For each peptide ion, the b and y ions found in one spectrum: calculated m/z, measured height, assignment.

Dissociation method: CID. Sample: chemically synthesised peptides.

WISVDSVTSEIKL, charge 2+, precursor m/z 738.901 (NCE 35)
- 260.197 | 9 = y2;
- 300.171 | 14 = b2;
- 373.281 | 4 = y3;
- 387.203 | 4 = b3;
- 502.324 | 3 = y4;
- 589.356 | 10 = y5;
- 601.298 | 5 = b5;
- 673.354 | 6 = b12^2;
- 690.403 | 15 = y6;
- 787.398 | 3 = b7;
- 789.472 | 4 = y7;
- 876.504 | 13 = y8;
- 888.446 | 2 = b8;
- 991.531 | 24 = y9;
- 1090.599 | 11 = y10;
- 1104.521 | 4 = b10;
- 1177.631 | 100 = y11;
- 1217.605 | 15 = b11;
- 1290.715 | 2 = y12

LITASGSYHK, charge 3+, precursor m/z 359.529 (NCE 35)
- 227.175 | 9 = b2;
- 339.664 | 2 = y6^2;
- 375.182 | 2 = y7^2;
- 425.706 | 100 = y8^2;
- 482.248 | 15 = y9^2;
- 678.321 | 3 = y6

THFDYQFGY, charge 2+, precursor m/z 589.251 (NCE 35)
- 182.081 | 19 = y1;
- 239.103 | 42 = y2;
- 386.182 | 70 = b3;
- 470.203 | 13 = b7^2;
- 498.714 | 55 = b8^2;
- 501.209 | 6 = b4;
- 514.230 | 15 = y4;
- 664.273 | 20 = b5;
- 677.293 | 5 = y5;
- 792.320 | 100 = y6;
- 939.388 | 94 = y7;
- 996.421 | 59 = b8

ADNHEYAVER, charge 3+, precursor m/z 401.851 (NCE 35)
- 175.119 | 30 = y1;
- 187.071 | 16 = b2;
- 202.119 | 23 = y3^2;
- 237.637 | 13 = y4^2;
- 284.112 | 3 = b5^2;
- 304.162 | 80 = y2;
- 319.169 | 6 = y5^2;
- 365.643 | 36 = b6^2;
- 383.690 | 15 = y6^2;
- 403.230 | 1 = y3;
- 438.173 | 5 = b4;
- 450.696 | 10 = b8^2;
- 452.220 | 8 = y7^2;
- 474.267 | 66 = y4;
- 509.241 | 100 = y8^2;
- 515.217 | 3 = b9^2;
- 567.216 | 83 = b5;
- 637.330 | 5 = y5;
- 730.279 | 21 = b6;
- 766.373 | 1 = y6;
- 801.316 | 26 = b7